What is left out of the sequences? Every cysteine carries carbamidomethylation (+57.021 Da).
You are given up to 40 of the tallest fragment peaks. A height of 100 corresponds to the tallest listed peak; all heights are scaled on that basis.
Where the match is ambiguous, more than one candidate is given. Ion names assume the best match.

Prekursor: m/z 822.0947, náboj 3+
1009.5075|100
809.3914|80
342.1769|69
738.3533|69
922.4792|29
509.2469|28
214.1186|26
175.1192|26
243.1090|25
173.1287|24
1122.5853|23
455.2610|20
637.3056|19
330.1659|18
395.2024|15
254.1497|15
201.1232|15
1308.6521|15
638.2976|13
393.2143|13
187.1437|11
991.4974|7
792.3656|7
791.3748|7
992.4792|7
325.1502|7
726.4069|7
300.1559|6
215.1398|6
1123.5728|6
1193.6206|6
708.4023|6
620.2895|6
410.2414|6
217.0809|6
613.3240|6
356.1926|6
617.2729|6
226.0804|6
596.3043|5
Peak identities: 175.1192 is y1 +R, 395.2024 is y3 +GY, 509.2469 is y4 +N, 637.3056 is y5 +Q, 738.3533 is y6 +T, 809.3914 is y7 +A, 922.4792 is y8 +L, 1009.5075 is y9 +S, 1122.5853 is y10 +I, 1193.6206 is y11 +A, 1308.6521 is y12 +D, 214.1186 is b2 +VN, 342.1769 is b3 +Q, 455.2610 is b4 +I, 613.3240 is b6 +GT, 726.4069 is b7 +L, 791.3748 is y7-H2O, 792.3656 is y7-NH3, 991.4974 is y9-H2O, 992.4792 is y9-NH3, 325.1502 is b3-NH3, 596.3043 is b6-NH3, 708.4023 is b7-H2O, 173.1287 is LS-CO internal, 187.1437 is TL-CO internal, 201.1232 is LS internal, 215.1398 is TL internal, 217.0809 is SE internal, 243.1090 is NQ internal, 300.1559 is LDA internal, 330.1659 is LSE internal, 356.1926 is NQI internal
Possible sequences:
1. VNQIGTLSETLDAISLATQNGYR (almost certain)
PTMs: none | Elemental formula: C105H174N30O38 | Calculated monoisotopic mass: 2463.2605 Da | Share of listed intensity explained: 91% | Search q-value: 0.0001 | Precursor neutral mass: 2463.262 Da

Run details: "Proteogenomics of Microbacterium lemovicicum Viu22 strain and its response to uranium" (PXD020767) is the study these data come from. Sample: Microbacterium sp. LEw-1055. The sample: strain: Viu22. Proteins were cut into peptides with trypsin. Acquisition instrument: Q Exactive HF.